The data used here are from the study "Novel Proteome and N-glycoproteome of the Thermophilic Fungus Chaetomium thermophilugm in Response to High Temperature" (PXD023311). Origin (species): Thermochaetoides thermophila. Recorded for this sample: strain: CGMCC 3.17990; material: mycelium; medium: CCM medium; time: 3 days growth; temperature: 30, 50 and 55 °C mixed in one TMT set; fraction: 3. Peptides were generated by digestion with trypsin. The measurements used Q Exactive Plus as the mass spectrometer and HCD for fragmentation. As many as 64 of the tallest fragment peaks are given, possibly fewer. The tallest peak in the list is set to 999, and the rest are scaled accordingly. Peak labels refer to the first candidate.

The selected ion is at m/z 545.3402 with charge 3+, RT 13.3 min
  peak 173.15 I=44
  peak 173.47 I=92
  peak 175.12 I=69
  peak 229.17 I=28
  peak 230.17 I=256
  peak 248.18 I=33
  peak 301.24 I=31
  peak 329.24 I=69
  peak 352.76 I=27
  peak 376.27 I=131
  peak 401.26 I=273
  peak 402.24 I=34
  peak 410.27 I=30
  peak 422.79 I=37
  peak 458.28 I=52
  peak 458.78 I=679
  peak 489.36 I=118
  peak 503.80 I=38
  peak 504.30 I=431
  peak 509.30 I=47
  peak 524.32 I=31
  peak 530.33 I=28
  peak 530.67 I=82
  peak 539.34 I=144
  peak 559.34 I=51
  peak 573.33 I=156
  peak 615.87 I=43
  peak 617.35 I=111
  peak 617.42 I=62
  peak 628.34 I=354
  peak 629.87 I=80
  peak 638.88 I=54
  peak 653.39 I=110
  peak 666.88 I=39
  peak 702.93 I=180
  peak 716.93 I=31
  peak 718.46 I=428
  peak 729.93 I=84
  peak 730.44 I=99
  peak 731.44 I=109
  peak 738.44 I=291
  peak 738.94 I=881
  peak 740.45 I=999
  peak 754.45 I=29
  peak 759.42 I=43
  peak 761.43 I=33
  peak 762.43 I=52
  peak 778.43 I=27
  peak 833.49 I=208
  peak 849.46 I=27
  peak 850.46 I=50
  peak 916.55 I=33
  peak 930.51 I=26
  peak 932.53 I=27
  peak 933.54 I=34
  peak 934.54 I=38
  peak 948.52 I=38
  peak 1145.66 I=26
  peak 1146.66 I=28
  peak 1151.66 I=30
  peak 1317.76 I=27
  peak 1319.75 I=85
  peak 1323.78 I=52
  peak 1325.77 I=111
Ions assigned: y1 = 376.27 | y2 = 489.36 | y3 = 617.42 | y4 = 718.46 | y5 = 833.49 | y6 = 948.52 | y7(2+) = 653.39 | b1 = 329.24 | b3(2+) = 401.26 | b4 = 916.55 | b4(2+) = 458.78 | b5(2+) = 509.30 | b6 = 1145.66 | b6(2+) = 573.33 | b7(2+) = 629.87 | y6-18 = 930.51 | a1 = 301.24 | parent-18(3+) = 539.34 | tag ion = 230.17 | b6 M+1 = 1146.66
Peptide candidates:
* (tmt)-VK(tmt)DDTQLK(tmt) | 99%
Modifications: a TMT 6/10/11-plex tag on the N-terminus, a TMT 6/10/11-plex tag on K2 and a TMT 6/10/11-plex tag on K8
Chemical formula: C64[13C]12H131N14[15N]3O21
Mass error: -1.9 ppm
Bond coverage: 7 of 7
Protein: Actin-related protein 2/3 complex subunit (CTHT_0054040, G0SBL8)
Residues: 313-320
Organism: Chaetomium thermophilum
Precursor neutral mass: 1632.999 Da